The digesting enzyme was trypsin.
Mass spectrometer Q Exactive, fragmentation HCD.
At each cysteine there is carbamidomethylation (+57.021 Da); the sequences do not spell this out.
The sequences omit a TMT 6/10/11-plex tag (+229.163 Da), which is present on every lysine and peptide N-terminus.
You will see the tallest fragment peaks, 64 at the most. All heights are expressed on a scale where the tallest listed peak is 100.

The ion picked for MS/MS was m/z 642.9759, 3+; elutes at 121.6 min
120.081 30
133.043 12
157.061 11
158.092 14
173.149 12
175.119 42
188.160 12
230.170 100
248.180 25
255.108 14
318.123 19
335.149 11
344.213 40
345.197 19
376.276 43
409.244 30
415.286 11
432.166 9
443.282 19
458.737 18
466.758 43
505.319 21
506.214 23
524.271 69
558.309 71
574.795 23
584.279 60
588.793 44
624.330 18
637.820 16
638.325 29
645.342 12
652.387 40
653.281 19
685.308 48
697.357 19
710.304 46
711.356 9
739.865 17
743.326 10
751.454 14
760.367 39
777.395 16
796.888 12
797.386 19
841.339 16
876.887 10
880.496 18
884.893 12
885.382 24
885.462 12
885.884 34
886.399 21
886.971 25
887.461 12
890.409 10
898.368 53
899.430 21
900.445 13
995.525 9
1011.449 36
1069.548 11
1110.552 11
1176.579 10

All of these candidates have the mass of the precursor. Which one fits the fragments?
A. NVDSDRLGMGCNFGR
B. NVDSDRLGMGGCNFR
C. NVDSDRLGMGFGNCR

Answer: C

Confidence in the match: very strong, 99%
Labelled peaks: y1 = 175.119, y2 = 335.149, y4 = 506.214, y5 = 653.281, y6 = 710.304, y7 = 841.339, y8 = 898.368, y9 = 1011.449, y10(2+) = 584.279, y12(2+) = 685.308, b1 = 344.213, b2 = 443.282, b3 = 558.309, b4 = 645.342, b5 = 760.367, b6(2+) = 458.737, b10(2+) = 637.820, b11(2+) = 711.356, b12(2+) = 739.865, b13(2+) = 796.888, y1-17 = 158.092, y2-17 = 318.123, y3-17 = 432.166, b8-17 = 1069.548, a2 = 415.286, imm(F) = 120.081, imm(C(cam)) = 133.043, intact tag = 230.170, b13(2+) 13C = 797.386
Likely also present: DKDDDEVFEK/3 at m/z 643.01, with y1 = 376.276, y2 = 505.319, y3 = 652.387, y4 = 751.454, y5 = 880.496, y6 = 995.525, y7 = 1110.552, b6 = 1176.579